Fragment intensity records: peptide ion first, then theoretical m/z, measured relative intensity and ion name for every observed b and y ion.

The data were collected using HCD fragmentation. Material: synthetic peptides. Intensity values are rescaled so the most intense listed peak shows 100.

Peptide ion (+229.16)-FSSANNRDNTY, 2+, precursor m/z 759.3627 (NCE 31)
mz 561.281 | intensity 100 | label b8²⁺
mz 1141.487 | intensity 76 | label y10
mz 736.383 | intensity 43 | label b5
mz 377.239 | intensity 42 | label b1
mz 668.826 | intensity 36 | label b10²⁺
mz 622.340 | intensity 30 | label b4
mz 1054.455 | intensity 28 | label y9
mz 618.302 | intensity 24 | label b9²⁺
mz 464.271 | intensity 23 | label b2
mz 503.767 | intensity 23 | label b7²⁺
mz 551.303 | intensity 22 | label b3
mz 850.426 | intensity 21 | label b6
mz 967.423 | intensity 19 | label y8
mz 283.129 | intensity 12 | label y2
mz 896.386 | intensity 12 | label y7
mz 782.343 | intensity 10 | label y6
mz 668.300 | intensity 8 | label y5
mz 182.081 | intensity 7 | label y1
mz 1235.597 | intensity 3 | label b9

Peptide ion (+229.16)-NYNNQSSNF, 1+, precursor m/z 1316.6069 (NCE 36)
mz 344.213 | intensity 100 | label b1
mz 735.362 | intensity 66 | label b4
mz 621.319 | intensity 63 | label b3
mz 507.276 | intensity 51 | label b2
mz 863.421 | intensity 39 | label b5
mz 950.453 | intensity 17 | label b6
mz 1037.485 | intensity 7 | label b7
mz 1151.528 | intensity 6 | label b8

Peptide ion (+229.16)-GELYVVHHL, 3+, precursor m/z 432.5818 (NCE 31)
mz 529.318 | intensity 100 | label b3
mz 416.234 | intensity 74 | label b2
mz 136.078 | intensity 73 | label imm(Y)
mz 692.382 | intensity 54 | label b4
mz 269.161 | intensity 51 | label y2
mz 406.220 | intensity 25 | label y3
mz 505.288 | intensity 18 | label y4
mz 604.357 | intensity 15 | label y5
mz 791.450 | intensity 8 | label b5
mz 890.518 | intensity 5 | label b6
mz 253.148 | intensity 3 | label y4²⁺
mz 287.192 | intensity 3 | label b1
mz 767.420 | intensity 3 | label y6
mz 132.102 | intensity 1 | label y1

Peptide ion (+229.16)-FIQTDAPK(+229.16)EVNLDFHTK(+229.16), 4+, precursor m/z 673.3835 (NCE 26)
mz 381.229 | intensity 100 | label y4²⁺
mz 619.693 | intensity 92 | label y12³⁺
mz 965.538 | intensity 84 | label b13²⁺
mz 477.323 | intensity 58 | label y2
mz 307.695 | intensity 40 | label y3²⁺
mz 834.456 | intensity 35 | label b5
mz 1039.072 | intensity 23 | label b14²⁺
mz 614.382 | intensity 22 | label y3
mz 738.737 | intensity 22 | label b15³⁺
mz 376.276 | intensity 20 | label y1
mz 772.419 | intensity 12 | label b16³⁺
mz 596.014 | intensity 10 | label y11³⁺
mz 744.927 | intensity 8 | label b9²⁺
mz 851.482 | intensity 8 | label b11²⁺
mz 794.461 | intensity 7 | label b10²⁺
mz 438.742 | intensity 6 | label y5²⁺
mz 905.493 | intensity 6 | label b6
mz 618.381 | intensity 5 | label b3
mz 761.451 | intensity 5 | label y4
mz 876.478 | intensity 5 | label y5
mz 490.323 | intensity 4 | label b2
mz 680.405 | intensity 4 | label b8²⁺
mz 772.098 | intensity 4 | label y16³⁺
mz 377.239 | intensity 3 | label b1
mz 495.285 | intensity 3 | label y6²⁺
mz 552.306 | intensity 3 | label y7²⁺
mz 601.840 | intensity 3 | label y8²⁺
mz 893.517 | intensity 3 | label y11²⁺
mz 908.024 | intensity 3 | label b12²⁺
mz 658.035 | intensity 2 | label y13³⁺
mz 719.429 | intensity 2 | label b4
mz 734.404 | intensity 2 | label y15³⁺
mz 691.718 | intensity 1 | label y14³⁺
mz 1103.605 | intensity 1 | label y7

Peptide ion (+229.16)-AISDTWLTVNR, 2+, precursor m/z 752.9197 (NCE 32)
mz 616.350 | intensity 100 | label b4
mz 889.489 | intensity 96 | label y7
mz 301.207 | intensity 75 | label b1
mz 175.119 | intensity 63 | label y1
mz 717.398 | intensity 50 | label b5
mz 903.477 | intensity 46 | label b6
mz 1091.548 | intensity 43 | label y9
mz 414.291 | intensity 40 | label b2
mz 1204.632 | intensity 35 | label y10
mz 1016.561 | intensity 29 | label b7
mz 1117.609 | intensity 24 | label b8
mz 1004.516 | intensity 17 | label y8
mz 1330.720 | intensity 16 | label b10
mz 501.323 | intensity 13 | label b3
mz 489.278 | intensity 12 | label y4
mz 788.441 | intensity 12 | label y6
mz 602.362 | intensity 10 | label y5
mz 289.162 | intensity 9 | label y2
mz 388.230 | intensity 8 | label y3
mz 1216.677 | intensity 5 | label b9
mz 502.762 | intensity 2 | label y8²⁺

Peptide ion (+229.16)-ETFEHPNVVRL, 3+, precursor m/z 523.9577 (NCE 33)
mz 736.371 | intensity 100 | label b4
mz 697.436 | intensity 96 | label y6
mz 349.221 | intensity 50 | label y6²⁺
mz 437.219 | intensity 42 | label b5²⁺
mz 600.383 | intensity 27 | label y5
mz 607.329 | intensity 19 | label b3
mz 873.430 | intensity 19 | label b5
mz 460.260 | intensity 12 | label b2
mz 486.340 | intensity 12 | label y4
mz 387.271 | intensity 8 | label y3
mz 417.751 | intensity 8 | label y7²⁺
mz 359.213 | intensity 4 | label b1
mz 542.767 | intensity 4 | label b7²⁺
mz 592.301 | intensity 4 | label b8²⁺
mz 834.494 | intensity 4 | label y7

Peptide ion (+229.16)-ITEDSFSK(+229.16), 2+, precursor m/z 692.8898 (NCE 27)
mz 697.408 | intensity 100 | label y4
mz 688.371 | intensity 91 | label b4
mz 343.254 | intensity 71 | label b1
mz 1042.525 | intensity 45 | label y7
mz 573.345 | intensity 24 | label b3
mz 463.308 | intensity 23 | label y2
mz 812.435 | intensity 21 | label y5
mz 376.276 | intensity 19 | label y1
mz 444.302 | intensity 13 | label b2
mz 610.376 | intensity 11 | label y3
mz 941.478 | intensity 11 | label y6
mz 775.404 | intensity 10 | label b5
mz 922.472 | intensity 8 | label b6
mz 1009.504 | intensity 6 | label b7

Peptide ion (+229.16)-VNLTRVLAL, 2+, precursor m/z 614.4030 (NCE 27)
mz 548.856 | intensity 100 | label b8²⁺
mz 513.337 | intensity 57 | label b7²⁺
mz 329.239 | intensity 44 | label b1
mz 407.261 | intensity 42 | label b5²⁺
mz 899.567 | intensity 27 | label y8
mz 203.139 | intensity 21 | label y2
mz 556.366 | intensity 17 | label b3
mz 456.795 | intensity 15 | label b6²⁺
mz 443.282 | intensity 10 | label b2
mz 657.413 | intensity 6 | label b4
mz 571.393 | intensity 5 | label y5
mz 132.102 | intensity 4 | label y1
mz 672.440 | intensity 4 | label y6
mz 785.524 | intensity 4 | label y7
mz 316.223 | intensity 3 | label y3